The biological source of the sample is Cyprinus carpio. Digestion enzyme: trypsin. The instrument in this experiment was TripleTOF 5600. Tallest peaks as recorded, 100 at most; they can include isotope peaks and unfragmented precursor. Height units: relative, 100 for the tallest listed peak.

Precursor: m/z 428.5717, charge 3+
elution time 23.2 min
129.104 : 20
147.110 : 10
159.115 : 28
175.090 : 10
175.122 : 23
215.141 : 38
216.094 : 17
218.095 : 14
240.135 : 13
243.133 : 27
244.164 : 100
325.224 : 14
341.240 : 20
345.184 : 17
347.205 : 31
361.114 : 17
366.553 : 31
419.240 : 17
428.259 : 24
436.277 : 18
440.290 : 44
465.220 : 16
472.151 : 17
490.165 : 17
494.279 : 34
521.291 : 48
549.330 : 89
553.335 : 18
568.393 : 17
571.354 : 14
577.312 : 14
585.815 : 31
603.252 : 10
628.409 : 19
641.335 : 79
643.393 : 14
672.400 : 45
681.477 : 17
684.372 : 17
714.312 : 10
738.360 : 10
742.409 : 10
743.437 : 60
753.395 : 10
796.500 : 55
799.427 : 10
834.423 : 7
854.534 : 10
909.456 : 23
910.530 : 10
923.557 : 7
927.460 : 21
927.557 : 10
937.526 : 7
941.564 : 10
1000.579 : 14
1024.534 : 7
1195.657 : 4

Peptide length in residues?
Length: 11 residues.

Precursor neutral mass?
1282.693 Da, the result of (m/z minus 1.00728) times 3.

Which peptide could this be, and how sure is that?
1. IENMDLKPVPK, near certain

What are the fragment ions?
129.104 [y1-H2O] | 147.110 [y1] | 215.141 [a2] | 243.133 [b2] | 244.164 [y2] | 325.224 [y3-H2O] | 341.240 [y6++] | 440.290 [y4] | 490.165 [int. ENMD] | 521.291 [y9++] | 568.393 [y5] | 577.312 [y10-NH3++] | 585.815 [y10++] | 603.252 [b5] | 681.477 [y6] | 796.500 [y7] | 910.530 [y8-NH3] | 927.557 [y8] | 1024.534 [y9-NH3]

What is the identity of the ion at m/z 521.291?
The ion at m/z 521.291 is y9++, corresponding to the last 9 residues (NMDLKPVPK), charge 2+.

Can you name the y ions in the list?
y1, y2, y4, y5, y6, y7, y8, y9 and y10.

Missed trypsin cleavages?
None were missed.

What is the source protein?
Macrophage-capping protein (A0A8C2PS22), residues 60 to 70; it is shared, with other genes numbering 51.